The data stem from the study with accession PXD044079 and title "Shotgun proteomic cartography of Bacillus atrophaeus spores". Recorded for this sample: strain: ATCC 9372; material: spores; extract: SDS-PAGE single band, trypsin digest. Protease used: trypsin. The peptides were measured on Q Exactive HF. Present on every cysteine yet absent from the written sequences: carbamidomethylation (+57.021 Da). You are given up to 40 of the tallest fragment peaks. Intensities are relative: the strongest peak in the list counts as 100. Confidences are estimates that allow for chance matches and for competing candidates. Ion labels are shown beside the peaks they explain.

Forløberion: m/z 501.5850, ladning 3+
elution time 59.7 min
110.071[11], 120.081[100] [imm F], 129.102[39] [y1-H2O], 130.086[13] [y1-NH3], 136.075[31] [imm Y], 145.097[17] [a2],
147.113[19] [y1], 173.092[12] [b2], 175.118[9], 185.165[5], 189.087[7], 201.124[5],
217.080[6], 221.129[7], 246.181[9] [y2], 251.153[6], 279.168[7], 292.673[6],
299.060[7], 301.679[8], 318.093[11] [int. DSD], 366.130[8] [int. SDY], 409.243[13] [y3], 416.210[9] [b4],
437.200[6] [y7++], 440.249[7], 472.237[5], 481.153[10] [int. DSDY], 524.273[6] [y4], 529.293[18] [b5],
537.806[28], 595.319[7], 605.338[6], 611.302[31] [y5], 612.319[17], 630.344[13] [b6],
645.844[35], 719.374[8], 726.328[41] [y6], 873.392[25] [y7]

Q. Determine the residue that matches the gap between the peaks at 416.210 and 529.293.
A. A difference of 113.083 is observed; it matches leucine or isoleucine (L/I), residue mass 113.084.

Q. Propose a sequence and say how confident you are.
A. TAKDITFDSDYVK (near certain)

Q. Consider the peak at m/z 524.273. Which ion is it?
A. mz=524.273; ion=y4; description=the last 4 residues (DYVK), charge 1+

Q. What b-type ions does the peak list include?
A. b2, b4, b5 and b6.

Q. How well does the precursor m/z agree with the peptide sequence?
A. m/z (calc) = 501.5840; error = +2.1 ppm.

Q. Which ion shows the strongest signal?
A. m/z 120.081: imm F, the immonium ion of phenylalanine.